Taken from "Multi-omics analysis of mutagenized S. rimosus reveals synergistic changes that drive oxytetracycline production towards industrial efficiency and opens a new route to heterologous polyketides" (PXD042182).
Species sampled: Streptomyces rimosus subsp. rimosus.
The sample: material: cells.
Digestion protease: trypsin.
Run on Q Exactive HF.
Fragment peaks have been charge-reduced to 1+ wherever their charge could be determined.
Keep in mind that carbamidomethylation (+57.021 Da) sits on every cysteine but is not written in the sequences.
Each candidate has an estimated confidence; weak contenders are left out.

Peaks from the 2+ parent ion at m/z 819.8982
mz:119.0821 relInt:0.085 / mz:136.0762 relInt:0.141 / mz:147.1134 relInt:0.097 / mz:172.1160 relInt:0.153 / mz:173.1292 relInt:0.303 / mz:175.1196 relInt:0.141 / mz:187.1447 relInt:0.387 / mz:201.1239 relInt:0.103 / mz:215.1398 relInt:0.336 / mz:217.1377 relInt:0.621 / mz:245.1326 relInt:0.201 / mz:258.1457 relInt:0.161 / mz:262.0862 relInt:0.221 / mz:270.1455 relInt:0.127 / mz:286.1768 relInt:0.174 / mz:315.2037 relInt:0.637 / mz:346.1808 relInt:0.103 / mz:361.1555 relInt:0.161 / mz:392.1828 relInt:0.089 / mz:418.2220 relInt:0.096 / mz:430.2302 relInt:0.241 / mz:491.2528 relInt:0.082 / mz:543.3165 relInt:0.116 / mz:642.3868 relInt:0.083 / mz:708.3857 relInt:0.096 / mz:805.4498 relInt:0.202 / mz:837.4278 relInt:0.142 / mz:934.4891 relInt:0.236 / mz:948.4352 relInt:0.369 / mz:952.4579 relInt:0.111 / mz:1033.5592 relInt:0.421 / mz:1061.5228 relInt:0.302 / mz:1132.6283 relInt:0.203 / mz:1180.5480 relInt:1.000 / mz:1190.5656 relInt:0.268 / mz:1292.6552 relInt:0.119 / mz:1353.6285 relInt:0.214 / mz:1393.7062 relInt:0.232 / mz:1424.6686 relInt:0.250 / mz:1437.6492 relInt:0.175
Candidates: {"TLAYEICEQLGWR": "99%"}
Formula: C73H111N19O22S | Theoretical neutral mass: 1637.7872 Da | Share of listed intensity explained: 29% | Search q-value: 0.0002 | Source protein: Threonine synthase (thrC3, A0ABY3Z0Q9) | Location: 235-247 | Organism: Streptomyces rimosus | Observed mass: 1637.782 Da | Residues whose order the peaks leave open: T1-L2, C7-L10, G11-W12
Peak labels: 136.0762 (imm Y); 175.1196 (y1); 187.1447 (a2); 215.1398 (b2); 286.1768 (b3); 418.2220 (y3); 948.4352 (y7); 1061.5228 (y8); 1190.5656 (y9); 1353.6285 (y10); 1424.6686 (y11)